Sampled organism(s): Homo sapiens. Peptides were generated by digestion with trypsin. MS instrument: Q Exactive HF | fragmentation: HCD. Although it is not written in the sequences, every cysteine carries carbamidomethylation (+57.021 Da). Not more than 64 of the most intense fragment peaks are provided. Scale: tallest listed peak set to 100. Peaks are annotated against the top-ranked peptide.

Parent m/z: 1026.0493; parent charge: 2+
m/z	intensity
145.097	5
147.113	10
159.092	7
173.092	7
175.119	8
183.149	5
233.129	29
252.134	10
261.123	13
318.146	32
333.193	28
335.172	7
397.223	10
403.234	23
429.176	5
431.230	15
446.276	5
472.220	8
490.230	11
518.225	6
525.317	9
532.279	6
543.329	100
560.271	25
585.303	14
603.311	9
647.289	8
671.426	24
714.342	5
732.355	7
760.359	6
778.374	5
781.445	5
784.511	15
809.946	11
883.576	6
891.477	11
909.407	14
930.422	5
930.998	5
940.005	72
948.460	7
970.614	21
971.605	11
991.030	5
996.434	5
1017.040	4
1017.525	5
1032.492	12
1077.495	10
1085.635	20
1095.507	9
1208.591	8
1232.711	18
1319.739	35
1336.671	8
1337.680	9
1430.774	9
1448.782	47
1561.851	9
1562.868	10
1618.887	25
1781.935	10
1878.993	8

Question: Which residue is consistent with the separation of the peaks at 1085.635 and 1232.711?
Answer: The difference is 147.076, which corresponds to phenylalanine (F), residue mass 147.068.

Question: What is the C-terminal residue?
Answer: Lysine, symbol K.

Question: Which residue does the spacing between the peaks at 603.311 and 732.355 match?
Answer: The gap is 129.044, which matches glutamate (E), residue mass 129.043.

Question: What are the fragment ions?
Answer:
147.113  y1 +K
333.193  y2 +W
446.276  y3 +L
543.329  y4 +P
671.426  y5 +K
784.511  y6 +L
883.576  y7 +V
970.614  y8 +S
1085.635  y9 +D
1232.711  y10 +F
1319.739  y11 +S
1448.782  y12 +E
1561.851  y13 +I
1618.887  y14 +G
809.946  y14(2+)
1781.935  y15 +Y
891.477  y15(2+)
1878.993  y16 +P
940.005  y16(2+)
173.092  b2 +AT
490.230  b5 +PYG
603.311  b6 +I
732.355  b7 +E
525.317  y4-18
1430.774  y12-18
930.998  y16-18(2+)
252.134  b3-18
472.220  b5-18
585.303  b6-18
714.342  b7-18
145.097  a2
1017.040  parent-18(2+)
1017.525  parent-17(2+)
233.129  int(PY-28)
261.123  int(PY)
318.146  int(PYG)
397.223  int(PLW)
431.230  int(PYGI)
560.271  int(PYGIE)
159.092  immonium W
1562.868  y13 M+1

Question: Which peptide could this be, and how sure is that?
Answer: ATPYGIESFDSVLKPLWK 99%

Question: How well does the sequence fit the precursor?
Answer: Theoretical m/z 1026.0460; mass error +3.2 ppm.

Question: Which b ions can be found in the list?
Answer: b2, b5, b6 and b7.

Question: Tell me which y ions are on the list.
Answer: y1, y2, y3, y4, y5, y6, y7, y8, y9, y10, y11, y12, y13, y14, y15 and y16.